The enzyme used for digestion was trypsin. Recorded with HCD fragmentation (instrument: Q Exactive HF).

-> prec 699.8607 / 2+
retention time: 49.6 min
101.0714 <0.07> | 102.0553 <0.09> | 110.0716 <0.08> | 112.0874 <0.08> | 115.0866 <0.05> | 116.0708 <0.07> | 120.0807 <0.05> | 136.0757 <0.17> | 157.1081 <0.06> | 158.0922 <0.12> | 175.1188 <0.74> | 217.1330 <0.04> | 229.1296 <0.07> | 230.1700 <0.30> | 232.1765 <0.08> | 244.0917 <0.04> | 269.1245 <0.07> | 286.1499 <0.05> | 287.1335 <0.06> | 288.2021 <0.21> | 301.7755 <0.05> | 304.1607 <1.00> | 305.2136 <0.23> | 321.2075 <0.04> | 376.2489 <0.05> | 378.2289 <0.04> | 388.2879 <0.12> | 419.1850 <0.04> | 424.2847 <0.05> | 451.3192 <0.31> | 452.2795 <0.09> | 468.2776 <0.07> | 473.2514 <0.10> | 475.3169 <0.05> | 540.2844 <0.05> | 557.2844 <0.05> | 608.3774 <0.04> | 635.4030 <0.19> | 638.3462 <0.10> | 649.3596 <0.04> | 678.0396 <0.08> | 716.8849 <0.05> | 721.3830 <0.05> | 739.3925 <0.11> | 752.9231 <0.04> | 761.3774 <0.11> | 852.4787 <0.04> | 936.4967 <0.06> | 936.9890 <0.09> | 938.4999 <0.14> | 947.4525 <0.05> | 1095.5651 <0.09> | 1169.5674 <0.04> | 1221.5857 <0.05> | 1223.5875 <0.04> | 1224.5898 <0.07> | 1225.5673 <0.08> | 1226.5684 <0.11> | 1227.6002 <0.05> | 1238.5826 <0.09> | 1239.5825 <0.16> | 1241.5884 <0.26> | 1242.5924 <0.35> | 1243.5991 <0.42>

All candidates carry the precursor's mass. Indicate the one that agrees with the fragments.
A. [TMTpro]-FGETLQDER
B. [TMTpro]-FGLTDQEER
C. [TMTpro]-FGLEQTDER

[TMTpro]-FGETLQDER, choice A. The b and y ion matches total 11 for A, 6 for B and 7 for C.

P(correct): 0.99
Interpreted peaks:
* 101.0714 = immonium Q
* 102.0553 = immonium E
* 112.0874 = immonium R-NH3
* 120.0807 = immonium F
* 157.1081 = y(1)-H2O
* 158.0922 = y(1)-NH3
* 175.1188 = y(1)
* 286.1499 = y(2)-H2O
* 287.1335 = y(2)-NH3
* 304.1607 = y(2)
* 305.2136 = whole tag
* 419.1850 = y(3)
* 424.2847 = a(1)
* 452.2795 = b(1)
* 638.3462 = b(3)
* 721.3830 = b(4)-H2O
* 739.3925 = b(4)
* 761.3774 = y(6)
* 852.4787 = b(5)
* 947.4525 = y(8)
* 1095.5651 = b(7)
* 1224.5898 = b(8)